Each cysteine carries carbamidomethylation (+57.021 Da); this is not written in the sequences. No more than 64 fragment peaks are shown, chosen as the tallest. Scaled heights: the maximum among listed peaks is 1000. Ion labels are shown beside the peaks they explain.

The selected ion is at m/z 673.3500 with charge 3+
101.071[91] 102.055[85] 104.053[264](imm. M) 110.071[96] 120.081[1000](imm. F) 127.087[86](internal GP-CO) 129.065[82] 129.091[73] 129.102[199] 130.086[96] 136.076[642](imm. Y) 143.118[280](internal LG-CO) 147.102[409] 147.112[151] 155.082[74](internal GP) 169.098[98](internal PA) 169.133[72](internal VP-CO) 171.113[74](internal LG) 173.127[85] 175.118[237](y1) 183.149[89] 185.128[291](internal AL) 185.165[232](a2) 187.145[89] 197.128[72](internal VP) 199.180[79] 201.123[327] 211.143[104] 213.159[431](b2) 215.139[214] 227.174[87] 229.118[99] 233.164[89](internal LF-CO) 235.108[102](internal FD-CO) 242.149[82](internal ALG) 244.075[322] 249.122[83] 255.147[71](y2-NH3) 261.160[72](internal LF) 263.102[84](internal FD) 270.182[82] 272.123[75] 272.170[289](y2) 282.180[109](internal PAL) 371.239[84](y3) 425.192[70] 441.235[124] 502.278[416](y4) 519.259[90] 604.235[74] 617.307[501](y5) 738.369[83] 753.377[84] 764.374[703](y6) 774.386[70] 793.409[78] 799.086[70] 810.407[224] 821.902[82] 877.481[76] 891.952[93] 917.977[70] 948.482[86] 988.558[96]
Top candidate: VLYPALGPDGSALFDMVPR
P(correct): 99%
Other contenders: n/a
Formula: C93H144N22O26S | Precursor error: -3.0 ppm | Backbone bonds with an ion: 7 of 18 | Neutral mass: 2017.028 Da | Residues the ladder does not order: V1-L2, Y3-L13

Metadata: Sample origin: Homo sapiens. Recorded for this sample: material: prostate tissue, formalin-fixed paraffin-embedded; method: Super-SILAC spike-in standard, SAX fractionation, Q Exactive; extract: whole cell protein extract, FASP digest. enzyme=trypsin. Fragmentation type: HCD.